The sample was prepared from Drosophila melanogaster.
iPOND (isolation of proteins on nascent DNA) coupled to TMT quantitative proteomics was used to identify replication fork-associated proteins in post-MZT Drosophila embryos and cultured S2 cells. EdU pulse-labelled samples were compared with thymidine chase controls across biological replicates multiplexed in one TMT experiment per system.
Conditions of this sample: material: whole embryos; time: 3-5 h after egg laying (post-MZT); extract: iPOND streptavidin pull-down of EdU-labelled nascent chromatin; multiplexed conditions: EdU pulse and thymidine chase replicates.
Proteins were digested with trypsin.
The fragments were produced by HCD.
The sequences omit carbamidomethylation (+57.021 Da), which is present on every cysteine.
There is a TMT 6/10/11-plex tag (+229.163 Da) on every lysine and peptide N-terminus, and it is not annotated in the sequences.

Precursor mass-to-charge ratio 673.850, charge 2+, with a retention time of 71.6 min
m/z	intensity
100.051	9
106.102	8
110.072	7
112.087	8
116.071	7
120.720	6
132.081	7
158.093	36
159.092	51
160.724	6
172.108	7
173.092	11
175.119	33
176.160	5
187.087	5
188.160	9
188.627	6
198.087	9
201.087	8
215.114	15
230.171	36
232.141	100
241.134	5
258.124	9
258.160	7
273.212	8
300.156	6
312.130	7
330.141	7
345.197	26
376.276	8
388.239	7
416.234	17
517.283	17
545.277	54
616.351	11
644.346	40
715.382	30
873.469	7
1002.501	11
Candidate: DAEVAWVDGR (firm)
Modified residues: only the fixed ones
Calculated monoisotopic mass: 1345.6829 Da
Bonds covered: 7 of 9
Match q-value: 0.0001
From protein: Probable cleavage and polyadenylation specificity factor subunit 2 (Cpsf100, Q9V3D6)
Protein positions: 634-643
Protein's organism: Drosophila melanogaster
Marked peaks:
175.119 → y1
232.141 → y2
1002.501 → y9
345.197 → b1
416.234 → b2
545.277 → b3
644.346 → b4
715.382 → b5
158.093 → y1-NH3
215.114 → y2-NH3
330.141 → y3-NH3
388.239 → a2
517.283 → a3
616.351 → a4
173.092 → int(AE-CO)
201.087 → int(AE)
258.124 → int(AW)
300.156 → int(AEV)
112.087 → R-NH3 immonium
159.092 → W immonium
230.171 → cleaved tag